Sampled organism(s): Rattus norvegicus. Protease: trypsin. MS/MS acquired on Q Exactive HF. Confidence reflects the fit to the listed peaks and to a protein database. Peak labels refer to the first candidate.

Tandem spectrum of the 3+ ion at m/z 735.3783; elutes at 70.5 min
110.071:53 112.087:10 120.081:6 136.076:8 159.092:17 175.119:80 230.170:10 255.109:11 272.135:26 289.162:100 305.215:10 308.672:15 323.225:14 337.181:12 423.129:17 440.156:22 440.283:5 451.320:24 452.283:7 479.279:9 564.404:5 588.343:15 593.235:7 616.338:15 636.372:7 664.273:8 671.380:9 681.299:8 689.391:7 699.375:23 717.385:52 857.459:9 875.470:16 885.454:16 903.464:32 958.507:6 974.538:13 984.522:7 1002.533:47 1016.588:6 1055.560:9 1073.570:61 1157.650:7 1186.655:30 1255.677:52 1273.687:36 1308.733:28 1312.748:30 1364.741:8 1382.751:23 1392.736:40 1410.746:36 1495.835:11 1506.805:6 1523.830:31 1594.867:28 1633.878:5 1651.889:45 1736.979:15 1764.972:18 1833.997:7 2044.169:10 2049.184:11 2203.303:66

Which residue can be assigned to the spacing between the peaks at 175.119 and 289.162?
The spacing comes out at 114.043. That corresponds to asparagine (N), residue mass 114.043.

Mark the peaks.
175.119 y1 +R; 289.162 y2 +N; 440.156 y3 +C(triox); 681.299 y6 +AGL; 479.279 b2 +(tmtpro)-SS; 616.338 b3 +H; 308.672 b3(2+); 717.385 b4 +T; 903.464 b5 +W; 1002.533 b6 +V; 1073.570 b7 +A; 1186.655 b8 +L; 1273.687 b9 +S; 1410.746 b10 +H; 1523.830 b11 +I; 1594.867 b12 +A; 1651.889 b13 +G; 1764.972 b14 +L; 272.135 y2-NH3; 423.129 y3-NH3; 593.235 y5-NH3; 664.273 y6-NH3; 699.375 b4-H2O; 885.454 b5-H2O; 984.522 b6-H2O; 1055.560 b7-H2O; 1255.677 b9-H2O; 1392.736 b10-H2O; 1633.878 b13-H2O; 588.343 a3; 689.391 a4; 875.470 a5; 974.538 a6; 1382.751 a10; 1495.835 a11; 1736.979 a14; 110.071 imm H; 112.087 imm R-NH3; 159.092 imm W; 305.215 whole tag

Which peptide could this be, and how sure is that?
(tmtpro)-SSHTWVALSHIAGLC(triox)NR, good, 90%

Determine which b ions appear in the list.
b2, b3, b4, b5, b6, b7, b8, b9, b10, b11, b12, b13 and b14.